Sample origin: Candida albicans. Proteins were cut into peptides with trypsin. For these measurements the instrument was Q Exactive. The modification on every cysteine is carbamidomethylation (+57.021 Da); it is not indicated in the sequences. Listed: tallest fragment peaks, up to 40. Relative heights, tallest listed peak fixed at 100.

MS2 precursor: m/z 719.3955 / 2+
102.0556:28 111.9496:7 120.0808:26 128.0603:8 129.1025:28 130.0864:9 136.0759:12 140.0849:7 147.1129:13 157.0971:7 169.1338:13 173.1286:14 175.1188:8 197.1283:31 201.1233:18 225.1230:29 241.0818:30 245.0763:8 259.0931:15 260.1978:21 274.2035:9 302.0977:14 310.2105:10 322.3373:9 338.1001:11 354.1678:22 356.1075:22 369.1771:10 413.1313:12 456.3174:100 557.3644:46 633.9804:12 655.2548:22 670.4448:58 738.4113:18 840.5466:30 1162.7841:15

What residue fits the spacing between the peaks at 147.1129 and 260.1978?
A gap of 113.0849 fits leucine or isoleucine (L/I), residue mass 113.0841.

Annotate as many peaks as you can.
147.1129  y1
260.1978  y2
456.3174  y4
557.3644  y5
670.4448  y6
840.5466  y8
225.1230  b2
354.1678  b3
655.2548  b6
129.1025  y1-H2O
130.0864  y1-NH3
197.1283  a2
241.0818  internal-EE-H2O
245.0763  internal-ED
259.0931  internal-EE
302.0977  internal-EDG
310.2105  internal-PVL
102.0556  imm(E)

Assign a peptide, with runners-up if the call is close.
[Gln->pyro-Glu]-QLEEDGIITPVLK (0.99)

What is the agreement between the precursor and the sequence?
Calculated m/z: 719.3954; error: +0.1 ppm.